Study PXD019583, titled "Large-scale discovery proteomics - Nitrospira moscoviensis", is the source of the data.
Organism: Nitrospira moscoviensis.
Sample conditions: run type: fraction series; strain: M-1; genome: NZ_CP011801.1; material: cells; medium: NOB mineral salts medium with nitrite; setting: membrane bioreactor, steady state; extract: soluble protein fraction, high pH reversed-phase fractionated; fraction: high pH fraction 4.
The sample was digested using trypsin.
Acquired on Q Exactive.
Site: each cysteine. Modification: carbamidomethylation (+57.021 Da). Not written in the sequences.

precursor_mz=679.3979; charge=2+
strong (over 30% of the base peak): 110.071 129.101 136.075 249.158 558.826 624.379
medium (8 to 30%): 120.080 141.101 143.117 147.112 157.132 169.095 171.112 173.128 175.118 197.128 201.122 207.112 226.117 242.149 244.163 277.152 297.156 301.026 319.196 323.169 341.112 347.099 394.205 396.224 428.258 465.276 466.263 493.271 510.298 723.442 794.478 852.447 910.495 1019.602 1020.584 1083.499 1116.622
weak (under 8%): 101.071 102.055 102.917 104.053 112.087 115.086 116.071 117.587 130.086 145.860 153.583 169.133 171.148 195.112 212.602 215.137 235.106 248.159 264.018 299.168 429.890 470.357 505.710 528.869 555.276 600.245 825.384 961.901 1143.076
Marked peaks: [(175.118, "y1 +R"), (428.258, "y4 +PVG"), (624.379, "y6 +PV"), (723.442, "y7 +V"), (794.478, "y8 +A"), (1019.602, "y10 +PQ"), (510.298, "y10++"), (558.826, "y11++ +P"), (171.112, "b2 +GL"), (242.149, "b3 +A"), (143.117, "a2"), (297.156, "internal-PQA"), (299.168, "internal-QAV"), (323.169, "internal-PPQ"), (394.205, "internal-APPQ"), (396.224, "internal-PQAV"), (493.271, "internal-PPQAV"), (101.071, "Q immonium"), (112.087, "R-NH3 immonium")]
Best match: GLAPPQAVPVPVGR
Confidence: 0.99
Other possibilities: none
Modifications: none | Chemical formula: C62H104N18O16 | Monoisotopic mass: 1356.7878 Da | Matched intensity: 41% | Bond coverage: 8 of 13 | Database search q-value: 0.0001 | Species: Nitrospira moscoviensis | Neutral mass: 1356.781 Da | Order not fixed by the main ion series: G1-L2, P5-Q6, P9-V10, P11-G13